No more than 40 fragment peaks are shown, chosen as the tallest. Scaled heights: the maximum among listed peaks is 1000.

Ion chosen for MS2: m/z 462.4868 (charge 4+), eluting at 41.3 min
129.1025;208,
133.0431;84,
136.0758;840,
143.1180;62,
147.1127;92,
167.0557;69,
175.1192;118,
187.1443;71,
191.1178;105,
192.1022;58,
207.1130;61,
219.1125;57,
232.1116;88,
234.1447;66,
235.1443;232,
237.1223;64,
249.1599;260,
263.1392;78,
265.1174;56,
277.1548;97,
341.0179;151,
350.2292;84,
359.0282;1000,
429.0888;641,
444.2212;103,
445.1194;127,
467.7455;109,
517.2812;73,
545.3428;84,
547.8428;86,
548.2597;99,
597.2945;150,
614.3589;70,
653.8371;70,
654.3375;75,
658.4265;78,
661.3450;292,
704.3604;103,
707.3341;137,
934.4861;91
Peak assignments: 147.1127 -> y1 +K, 934.4861 -> y8, 467.7455 -> y8++, 517.2812 -> y9++ +V, 597.2945 -> y10++ +C[Carbamidomethyl], 653.8371 -> y11++ +L, 704.3604 -> y12++ +T, 277.1548 -> b2 +YL, 129.1025 -> y1-H2O, 249.1599 -> a2, 133.0431 -> C(cam) immonium, 136.0758 -> Y immonium, 654.3375 -> y11++ M+1
Best hit: YLYTLC[Carbamidomethyl]VTDKEKADK
Conf.: secure
Chemical formula: C82H131N19O27S; Error: -0.1 ppm; Matched intensity: 35%; From protein: 60S ribosomal protein L38 (Esi_0164_0030, D7FM71); Protein positions: 43-57; Observed mass: 1845.918 Da; Order taken from the database: Y1-L2, T8-D14

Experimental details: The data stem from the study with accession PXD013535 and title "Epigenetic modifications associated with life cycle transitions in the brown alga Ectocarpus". The material is from Ectocarpus siliculosus. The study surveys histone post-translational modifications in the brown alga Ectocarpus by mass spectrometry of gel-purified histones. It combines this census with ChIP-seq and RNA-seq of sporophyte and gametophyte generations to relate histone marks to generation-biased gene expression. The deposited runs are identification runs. Sample details: strain: Ec32; material: histones from isolated nuclei; extract: acid-extracted histones, SDS-PAGE gel band, protease digest. Protease used: trypsin. The mass spectrometer used was Q Exactive HF-X, with HCD as the fragmentation method.